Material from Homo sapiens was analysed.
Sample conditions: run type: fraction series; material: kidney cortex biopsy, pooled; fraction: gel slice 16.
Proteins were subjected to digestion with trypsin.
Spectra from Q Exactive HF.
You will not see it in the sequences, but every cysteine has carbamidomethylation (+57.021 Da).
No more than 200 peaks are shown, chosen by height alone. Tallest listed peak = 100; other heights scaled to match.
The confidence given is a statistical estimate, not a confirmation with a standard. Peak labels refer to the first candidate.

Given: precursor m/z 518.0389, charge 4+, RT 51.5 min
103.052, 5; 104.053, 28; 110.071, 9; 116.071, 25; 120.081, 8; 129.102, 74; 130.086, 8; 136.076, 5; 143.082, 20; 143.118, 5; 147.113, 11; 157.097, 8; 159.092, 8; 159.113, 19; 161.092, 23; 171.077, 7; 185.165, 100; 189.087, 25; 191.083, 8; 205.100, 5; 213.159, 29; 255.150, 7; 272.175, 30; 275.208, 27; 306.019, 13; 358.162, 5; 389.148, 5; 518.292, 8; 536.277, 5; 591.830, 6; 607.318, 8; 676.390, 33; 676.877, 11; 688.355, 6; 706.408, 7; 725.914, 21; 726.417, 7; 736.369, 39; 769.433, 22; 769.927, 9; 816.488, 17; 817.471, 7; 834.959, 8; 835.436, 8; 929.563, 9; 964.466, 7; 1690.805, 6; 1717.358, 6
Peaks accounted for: 147.113 = y1+ +K, 275.208 = y2+ +K, 816.488 = y7+, 929.563 = y8+ +L, 676.390 = y12++, 725.914 = y13++ +V, 769.433 = y14++ +S, 834.959 = y15++ +M, 213.159 = b2+ +VI, 129.102 = y1-H2O+, 130.086 = y1-NH3+, 185.165 = a2+, 157.097 = int. VG, 161.092 = int. ST-CO, 171.077 = int. ST-H2O, 189.087 = int. ST, 358.162 = int. LDE, 104.053 = immonium M, 110.071 = immonium H, 726.417 = y13++ 13C
Best candidate: VISTMSVGIDHLALDEIKK
Reliability: 99%
PTMs: none | Molecular formula: C91H157N23O29S | Theoretical neutral mass: 2068.1238 Da | Precursor error: +1.3 ppm | Share of listed intensity explained: 61% | Bonds covered: 9 of 18 | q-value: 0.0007 | Protein match: Glyoxylate reductase/hydroxypyruvate reductase (GRHPR, Q9UBQ7) | Position in protein: 77-95 | Residues the ladder does not order: V1-I2, S3-T4, G8-H11, A13-I17